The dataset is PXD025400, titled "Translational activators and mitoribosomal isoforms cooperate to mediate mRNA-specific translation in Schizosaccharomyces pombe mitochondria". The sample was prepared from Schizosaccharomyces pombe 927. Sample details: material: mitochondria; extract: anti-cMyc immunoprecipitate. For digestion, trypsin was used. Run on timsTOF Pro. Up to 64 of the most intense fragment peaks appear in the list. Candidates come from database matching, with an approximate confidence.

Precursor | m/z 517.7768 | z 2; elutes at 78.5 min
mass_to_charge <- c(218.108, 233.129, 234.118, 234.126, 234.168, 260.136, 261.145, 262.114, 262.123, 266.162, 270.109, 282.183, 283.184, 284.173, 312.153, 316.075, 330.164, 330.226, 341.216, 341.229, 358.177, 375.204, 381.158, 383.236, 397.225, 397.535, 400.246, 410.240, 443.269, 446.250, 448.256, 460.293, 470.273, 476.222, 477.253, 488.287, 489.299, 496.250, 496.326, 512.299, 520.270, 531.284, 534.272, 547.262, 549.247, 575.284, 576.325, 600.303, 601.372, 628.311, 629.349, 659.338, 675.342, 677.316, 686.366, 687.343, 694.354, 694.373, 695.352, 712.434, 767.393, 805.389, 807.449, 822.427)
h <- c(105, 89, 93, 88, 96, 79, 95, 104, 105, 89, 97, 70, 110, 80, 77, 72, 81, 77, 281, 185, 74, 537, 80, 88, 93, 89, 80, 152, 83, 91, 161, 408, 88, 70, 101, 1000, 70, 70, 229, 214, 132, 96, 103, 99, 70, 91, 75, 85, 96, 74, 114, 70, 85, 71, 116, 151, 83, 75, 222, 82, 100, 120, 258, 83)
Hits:
1) LINFIESAQ [probable]
Calculated mass: 1033.5444 Da
Error: -5.2 ppm
Cleavages seen: 3 of 8
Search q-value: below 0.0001
Source protein: Replication factor A protein 1 (ssb1, Q92372)
Location: 601-609
Organism: Schizosaccharomyces pombe
Precursor neutral mass: 1033.539 Da
Peaks accounted for:
488.287	b4
375.204	int INF
460.293	a4
341.216	b3
547.262	y5
601.372	b5
470.273	b4-18
694.354	y6
330.164	int IES
312.153	int IES-18
677.316	y6-17